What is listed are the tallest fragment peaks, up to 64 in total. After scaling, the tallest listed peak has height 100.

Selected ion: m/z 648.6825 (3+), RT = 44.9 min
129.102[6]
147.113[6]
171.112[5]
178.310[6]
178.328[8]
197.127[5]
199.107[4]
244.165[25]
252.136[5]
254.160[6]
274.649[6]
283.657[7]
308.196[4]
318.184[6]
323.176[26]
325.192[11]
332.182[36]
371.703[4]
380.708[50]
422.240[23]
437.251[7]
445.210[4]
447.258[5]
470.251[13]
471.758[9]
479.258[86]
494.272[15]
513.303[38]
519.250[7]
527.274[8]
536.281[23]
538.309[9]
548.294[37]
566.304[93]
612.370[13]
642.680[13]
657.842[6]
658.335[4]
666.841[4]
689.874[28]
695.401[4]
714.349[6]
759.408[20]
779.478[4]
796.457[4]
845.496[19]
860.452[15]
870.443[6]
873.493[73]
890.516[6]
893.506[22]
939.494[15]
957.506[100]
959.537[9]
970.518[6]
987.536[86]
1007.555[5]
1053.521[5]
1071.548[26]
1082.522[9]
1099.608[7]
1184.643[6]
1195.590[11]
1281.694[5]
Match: RPAPGSPPLNPTM(ox)VPTAPK
Est. probability: 99%
Monoisotopic mass: 1943.0299 Da
Share of listed intensity explained: 90%
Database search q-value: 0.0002
Stretches of unproven order: R1-P2, A3-S6, P15-A17
Identified fragments:
y1	147.11
y2	244.17
y5	513.30
y6	612.37
y7	759.41
y8	860.45
y9	957.51
y9++	479.26
y10	1071.55
y10++	536.28
y11	1184.64
y12	1281.69
y13++	689.87
b2	254.16
b6	566.30
b6++	283.66
b7++	332.18
b8++	380.71
b9	873.49
b9++	437.25
b10	987.54
b10++	494.27
b13++	666.84
y1-H2O	129.10
y8-CH4SO	796.46
y9-CH4SO	893.51
y9-H2O	939.49
y9-CH4SO++	447.26
y9-H2O++	470.25
y10-CH4SO	1007.56
y10-H2O++	527.27
b6-H2O	548.29
b6-H2O++	274.65
b7-H2O++	323.18
b8-H2O++	371.70
b10-NH3	970.52
b13-H2O++	657.84
a6	538.31
a9	845.50
a10	959.54
parent-H2O+++	642.68
int. PT-CO	171.11
int. VP	197.13
int. PT	199.11
int. PPL	308.20
int. PPLN	422.24
int. PTM(ox)V	445.21

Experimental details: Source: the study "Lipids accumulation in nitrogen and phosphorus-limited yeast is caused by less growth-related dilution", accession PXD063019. Species listed for the study: Yarrowia lipolytica and Rhodotorula toruloides. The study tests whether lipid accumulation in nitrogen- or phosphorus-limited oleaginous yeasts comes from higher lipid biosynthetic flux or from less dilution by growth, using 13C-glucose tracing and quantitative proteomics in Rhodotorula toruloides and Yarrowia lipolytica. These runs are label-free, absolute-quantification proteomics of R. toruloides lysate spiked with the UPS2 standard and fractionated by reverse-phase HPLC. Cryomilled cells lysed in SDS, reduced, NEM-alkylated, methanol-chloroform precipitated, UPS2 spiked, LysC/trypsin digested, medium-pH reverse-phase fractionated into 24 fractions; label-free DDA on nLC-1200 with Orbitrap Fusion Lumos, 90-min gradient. Sample details: strain: IFO0880; material: cells; method: label-free data-dependent acquisition, Orbitrap Fusion Lumos. Peptides were generated by digestion with trypsin. Precursors were fragmented using HCD.